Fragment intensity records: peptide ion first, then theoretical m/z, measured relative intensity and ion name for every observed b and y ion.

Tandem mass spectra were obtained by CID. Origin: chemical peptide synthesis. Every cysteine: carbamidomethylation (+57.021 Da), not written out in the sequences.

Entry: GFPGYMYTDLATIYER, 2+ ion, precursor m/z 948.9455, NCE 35
302.150		1 "b3+"
304.162		4 "y2+"
359.171		2 "b4+"
467.225		74 "y3+"
490.756		1 "y8++"
522.235		23 "b5+"
541.280		1 "y9++"
580.309		32 "y4+"
653.275		38 "b6+"
681.357		72 "y5+"
688.332		1 "y11++"
752.394		62 "y6+"
769.863		7 "y12++"
798.374		6 "y13++"
816.339		38 "b7+"
865.478		34 "y7+"
917.386		18 "b8+"
980.505		43 "y8+"
1032.413		13 "b9+"
1081.552		75 "y9+"
1145.497		27 "b10+"
1216.534		33 "b11+"
1244.616		100 "y10+"
1317.582		13 "b12+"
1375.656		77 "y11+"
1430.666		25 "b13+"
1538.720		15 "y12+"
1593.729		5 "b14+"
1595.741		11 "y13+"
1692.794		9 "y14+"
1722.772		5 "b15+"

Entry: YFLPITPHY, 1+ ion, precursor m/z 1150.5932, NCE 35
319.140		1 "y2+"
416.193		61 "y3+"
424.223		1 "b3+"
517.241		10 "y4+"
521.276		2 "b4+"
630.325		2 "y5+"
634.360		2 "b5+"
727.377		100 "y6+"
735.408		15 "b6+"
832.460		2 "b7+"
840.461		30 "y7+"
969.519		28 "b8+"
987.530		10 "y8+"

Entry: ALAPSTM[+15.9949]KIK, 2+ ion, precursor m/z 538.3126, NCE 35
185.128		19 "b2+"
256.166		13 "b3+"
260.197		1 "y2+"
318.691		1 "y5++"
353.218		1 "b4+"
362.207		2 "y6++"
388.292		1 "y3+"
408.718		1 "b8++"
410.733		100 "y7++"
440.250		1 "b5+"
446.252		97 "y8++"
465.260		1 "b9++"
502.794		5 "y9++"
541.298		1 "b6+"
636.375		3 "y5+"
688.333		1 "b7+"
723.407		6 "y6+"
816.428		2 "b8+"
820.460		61 "y7+"
891.497		14 "y8+"
929.512		7 "b9+"
1004.581		1 "y9+"

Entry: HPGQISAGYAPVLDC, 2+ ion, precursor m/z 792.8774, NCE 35
235.119		1 "b2+"
292.140		1 "b3+"
294.075		8 "y2+"
346.180		1 "b7++"
407.159		11 "y3+"
420.199		1 "b4+"
456.222		1 "b9++"
491.741		1 "b10++"
506.228		1 "y4+"
533.283		4 "b5+"
540.267		2 "b11++"
589.801		6 "b12++"
603.281		79 "y5+"
620.315		3 "b6+"
646.343		8 "b13++"
674.318		33 "y6+"
691.352		7 "b7+"
703.857		8 "b14++"
748.374		5 "b8+"
837.381		2 "y7+"
894.403		7 "y8+"
911.437		39 "b9+"
965.440		4 "y9+"
982.474		100 "b10+"
1052.472		5 "y10+"
1079.527		1 "b11+"
1165.556		1 "y11+"
1178.595		29 "b12+"
1291.679		22 "b13+"
1293.614		1 "y12+"
1350.636		2 "y13+"
1406.706		7 "b14+"
1447.689		1 "y14+"

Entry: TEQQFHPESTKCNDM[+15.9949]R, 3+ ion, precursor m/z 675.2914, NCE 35
219.094		1 "y3++"
231.098		8 "b2+"
276.116		1 "y4++"
322.154		36 "y2+"
359.156		3 "b3+"
386.175		1 "b6++"
420.179		3 "y6++"
437.181		1 "y3+"
487.215		6 "b4+"
499.222		1 "b8++"
514.218		9 "y8++"
542.738		1 "b9++"
551.224		5 "y4+"
578.740		4 "y9++"
593.262		81 "b10++"
627.266		67 "y10++"
634.283		9 "b5+"
657.310		25 "b11++"
695.796		28 "y11++"
711.255		13 "y5+"
769.330		35 "y12++"
771.342		24 "b6+"
794.346		1 "b13++"
833.359		30 "y13++"
839.350		2 "y6+"
851.860		100 "b14++"
868.395		1 "b7+"
897.388		45 "y14++"
925.378		1 "b15++"
940.398		1 "y7+"
961.910		1 "y15++"
997.437		6 "b8+"
1027.430		1 "y8+"
1084.469		2 "b9+"
1156.472		2 "y9+"
1185.517		2 "b10+"
1253.525		2 "y10+"
1313.612		1 "b11+"
1390.584		1 "y11+"
1473.643		1 "b12+"

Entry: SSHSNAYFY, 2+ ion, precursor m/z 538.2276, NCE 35
175.071		1 "b2+"
182.081		32 "y1+"
200.085		1 "b4++"
257.106		1 "b5++"
312.130		1 "b3+"
329.150		59 "y2+"
374.156		1 "b7++"
399.162		1 "b4+"
447.691		46 "b8++"
451.196		1 "y7++"
492.213		8 "y3+"
494.712		1 "y8++"
513.205		2 "b5+"
563.250		1 "y4+"
584.242		11 "b6+"
677.293		1 "y5+"
747.306		71 "b7+"
764.325		1 "y6+"
894.374		100 "b8+"
901.384		1 "y7+"
988.416		1 "y8+"

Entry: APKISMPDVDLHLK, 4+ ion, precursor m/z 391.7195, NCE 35
133.090		1 "y3+++"
147.113		1 "y1+"
149.100		1 "b3++"
169.097		1 "b2+"
199.132		1 "y3++"
209.127		1 "y5+++"
242.150		1 "y6+++"
249.158		1 "b5++"
255.674		21 "y4++"
260.197		3 "y2+"
280.492		1 "y7+++"
297.192		1 "b3+"
312.843		84 "y8+++"
313.187		84 "y5++"
314.678		19 "b6++"
356.523		2 "y9+++"
362.721		6 "y6++"
363.204		6 "b7++"
385.534		1 "y10+++"
397.256		1 "y3+"
410.276		1 "b4+"
420.235		7 "y7++"
420.718		7 "b8++"
423.229		1 "y11+++"
435.560		1 "b12+++"
465.927		3 "y12+++"
468.761		100 "y8++"
473.255		1 "b13+++"
497.308		6 "b5+"
498.278		19 "y13+++"
510.340		2 "y4+"
527.766		7 "b10++"
534.281		2 "y9++"
577.797		1 "y10++"
584.308		1 "b11++"
625.367		2 "y5+"
628.349		14 "b6+"
634.339		1 "y11++"
698.387		1 "y12++"
709.379		1 "b13++"
724.435		1 "y6+"
725.401		1 "b7+"
839.462		1 "y7+"
840.428		1 "b8+"
936.515		1 "y8+"

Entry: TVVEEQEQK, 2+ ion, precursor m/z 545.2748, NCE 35
201.123		33 "b2+"
266.640		1 "y4++"
275.171		4 "y2+"
300.192		9 "b3+"
331.161		1 "y5++"
395.682		1 "y6++"
404.214		5 "y3+"
429.234		7 "b4+"
445.217		59 "y7++"
494.751		3 "y8++"
532.273		29 "y4+"
558.277		3 "b5+"
661.315		21 "y5+"
686.336		6 "b6+"
790.358		36 "y6+"
815.378		5 "b7+"
889.426		100 "y7+"
943.437		13 "b8+"

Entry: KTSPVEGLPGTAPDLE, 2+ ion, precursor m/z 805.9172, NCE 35
230.150		1 "b2+"
261.145		3 "y2+"
317.182		1 "b3+"
376.171		2 "y3+"
414.235		1 "b4+"
455.256		7 "b9++"
473.224		86 "y4+"
513.303		5 "b5+"
534.290		1 "b11++"
544.261		23 "y5+"
569.809		2 "b12++"
618.335		3 "b13++"
642.346		20 "b6+"
645.309		4 "y6+"
675.849		10 "b14++"
699.367		6 "b7+"
702.330		6 "y7+"
732.391		56 "b15++"
799.383		50 "y8+"
812.451		42 "b8+"
909.504		6 "b9+"
912.467		5 "y9+"
966.525		4 "b10+"
969.489		13 "y10+"
1067.573		27 "b11+"
1098.531		7 "y11+"
1138.610		100 "b12+"
1197.600		1 "y12+"
1235.663		1 "b13+"
1294.652		4 "y13+"
1350.690		5 "b14+"
1381.685		2 "y14+"
1463.774		1 "b15+"
1482.732		1 "y15+"

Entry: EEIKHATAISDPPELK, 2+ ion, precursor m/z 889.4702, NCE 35
259.092		1 "b2+"
260.197		1 "y2+"
372.177		1 "b3+"
389.239		1 "y3+"
449.748		1 "y8++"
485.266		1 "y9++"
486.292		2 "y4+"
497.272		1 "b9++"
500.271		1 "b4+"
571.309		1 "y11++"
583.345		99 "y5+"
637.330		1 "b5+"
639.838		1 "y12++"
695.354		1 "b13++"
698.372		1 "y6+"
703.886		1 "y13++"
708.367		2 "b6+"
759.875		1 "b14++"
760.428		5 "y14++"
785.404		2 "y7+"
809.415		1 "b7+"
816.417		4 "b15++"
880.452		20 "b8+"
898.488		1 "y8+"
969.525		2 "y9+"
993.536		4 "b9+"
1070.573		3 "y10+"
1080.568		2 "b10+"
1141.610		4 "y11+"
1195.595		100 "b11+"
1278.669		8 "y12+"
1292.648		1 "b12+"
1389.701		1 "b13+"
1406.764		1 "y13+"
1518.743		1 "b14+"
1519.848		1 "y14+"
1631.828		1 "b15+"

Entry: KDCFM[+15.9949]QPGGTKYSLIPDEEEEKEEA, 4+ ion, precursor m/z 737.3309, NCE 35
219.098		1 "y2+"
244.129		1 "b2+"
276.118		1 "b4++"
303.142		1 "y5++"
348.140		1 "y3+"
349.635		1 "b5++"
367.664		1 "y6++"
404.160		1 "b3+"
413.665		1 "b6++"
432.185		1 "y7++"
462.191		1 "b7++"
476.235		3 "y4+"
477.213		1 "b12+++"
490.702		1 "b8++"
496.706		1 "y8++"
506.223		1 "b13+++"
519.213		1 "b9++"
551.228		1 "b4+"
554.220		1 "y9++"
569.736		1 "b10++"
581.613		4 "b15+++"
602.746		24 "y10++"
603.619		30 "y15+++"
605.278		5 "y5+"
637.302		1 "y16+++"
652.306		8 "b17+++"
656.309		1 "y17+++"
659.288		2 "y11++"
675.316		2 "y18+++"
695.320		1 "b18+++"
698.264		3 "b5+"
707.667		8 "y19+++"
715.316		17 "b12++"
750.353		1 "y20+++"
758.832		1 "b13++"
759.346		1 "y13++"
781.349		4 "b20+++"
799.365		1 "y21+++"
815.374		21 "b14++"
824.363		6 "b21+++"
826.322		3 "b6+"
840.878		2 "y14++"
848.388		1 "y22+++"
863.363		6 "y7+"
871.916		100 "b15++"
901.732		1 "y23+++"
920.442		1 "b16++"
923.375		1 "b7+"
940.074		1 "y24+++"
953.090		84 "b24+++"
955.449		2 "y16++"
977.956		2 "b17++"
980.396		1 "b8+"
983.960		2 "y17++"
992.405		2 "y8+"
1012.471		2 "y18++"
1037.418		1 "b9+"
1042.477		5 "b18++"
1060.997		2 "y19++"
1106.998		3 "b19++"
1107.432		3 "y9+"
1138.466		1 "b10+"
1171.519		1 "b20++"
1198.544		1 "y21++"
1204.485		4 "y10+"
1236.041		2 "b21++"
1266.561		1 "b11+"
1300.088		1 "b22++"
1317.569		1 "y11+"
1364.609		1 "b23++"
1409.607		1 "y24++"
1429.624		1 "b12+"
1516.656		1 "b13+"
1629.740		1 "b14+"
1742.824		1 "b15+"

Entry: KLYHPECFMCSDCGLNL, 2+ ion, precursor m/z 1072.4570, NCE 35
359.229		1 "y3+"
405.250		2 "b3+"
416.250		1 "y4+"
538.255		1 "b8++"
542.309		27 "b4+"
576.281		9 "y5+"
639.361		1 "b5+"
683.791		2 "b10++"
691.308		1 "y6+"
727.307		1 "b11++"
768.404		8 "b6+"
778.340		3 "y7+"
784.820		3 "b12++"
864.836		5 "b13++"
870.336		4 "y14++"
893.346		11 "b14++"
928.435		6 "b7+"
938.371		8 "y8+"
949.888		100 "b15++"
951.868		4 "y15++"
1006.910		86 "b16++"
1008.410		46 "y16++"
1075.503		1 "b8+"
1206.543		17 "b9+"
1216.479		3 "y10+"
1366.574		9 "b10+"
1376.510		3 "y11+"
1453.606		5 "b11+"
1505.553		1 "y12+"
1568.633		21 "b12+"
1602.606		23 "y13+"
1728.664		2 "b13+"
1739.664		5 "y14+"
1785.685		2 "b14+"
1898.769		1 "b15+"
1902.728		1 "y15+"

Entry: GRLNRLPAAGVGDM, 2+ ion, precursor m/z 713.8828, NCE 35
214.130		1 "b2+"
265.085		1 "y2+"
322.107		1 "y3+"
327.214		1 "b3+"
404.251		1 "b7++"
421.175		1 "y4+"
439.770		1 "b8++"
441.257		1 "b4+"
475.288		1 "b9++"
478.197		1 "y5+"
503.799		2 "b10++"
549.234		1 "y6+"
553.333		3 "b11++"
581.844		3 "b12++"
597.358		2 "b5+"
607.322		1 "y12++"
620.271		1 "y7+"
639.357		100 "b13++"
685.372		3 "y13++"
717.324		1 "y8+"
807.495		1 "b7+"
830.408		2 "y9+"
878.532		1 "b8+"
949.569		1 "b9+"
986.509		1 "y10+"
1006.590		1 "b10+"
1100.552		1 "y11+"
1105.659		1 "b11+"
1162.680		1 "b12+"
1213.636		2 "y12+"
1277.707		1 "b13+"

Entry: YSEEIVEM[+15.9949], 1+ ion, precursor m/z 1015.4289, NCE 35
295.096		3 "y2+"
380.145		5 "b3+"
394.164		6 "y3+"
507.248		8 "y4+"
509.188		6 "b4+"
622.272		23 "b5+"
636.291		5 "y5+"
721.340		58 "b6+"
765.333		3 "y6+"
850.383		100 "b7+"
852.366		2 "y7+"